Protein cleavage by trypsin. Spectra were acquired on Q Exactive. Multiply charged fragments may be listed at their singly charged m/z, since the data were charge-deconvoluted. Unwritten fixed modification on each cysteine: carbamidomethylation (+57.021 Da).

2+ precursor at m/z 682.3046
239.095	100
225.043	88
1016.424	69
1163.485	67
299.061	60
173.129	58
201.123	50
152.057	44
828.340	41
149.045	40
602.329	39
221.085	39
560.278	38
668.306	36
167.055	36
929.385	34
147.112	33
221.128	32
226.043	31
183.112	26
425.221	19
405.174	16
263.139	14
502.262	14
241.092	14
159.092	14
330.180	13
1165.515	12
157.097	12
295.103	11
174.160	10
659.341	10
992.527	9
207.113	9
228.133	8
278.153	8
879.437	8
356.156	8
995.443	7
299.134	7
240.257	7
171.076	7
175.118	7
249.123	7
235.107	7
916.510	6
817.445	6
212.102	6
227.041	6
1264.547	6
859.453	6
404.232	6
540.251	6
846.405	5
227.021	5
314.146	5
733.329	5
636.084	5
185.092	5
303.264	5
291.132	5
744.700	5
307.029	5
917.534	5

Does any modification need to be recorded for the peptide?
No modifications to list.

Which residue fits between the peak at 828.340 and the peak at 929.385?
Delta = 101.045; match: threonine (T) (residue mass 101.048).

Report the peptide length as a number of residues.
A total of 12 residues.

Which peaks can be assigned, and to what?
{"147.112": "y1 +K", "278.153": "y2 +M", "425.221": "y3 +F", "540.251": "y4 +D", "668.306": "y6 +GA", "828.340": "y7 +C", "929.385": "y8 +T", "1016.424": "y9 +S", "1163.485": "y10 +F", "1264.547": "y11 +T", "201.123": "b2 +VT", "183.112": "b2-H2O", "330.180": "b3-H2O", "173.129": "a2"}

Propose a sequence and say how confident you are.
VTFSTCGADFMK, 0.99

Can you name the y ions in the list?
y1, y2, y3, y4, y6, y7, y8, y9, y10 and y11.

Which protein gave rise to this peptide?
RNA helicase (let-355, O01598), residues 731 to 742.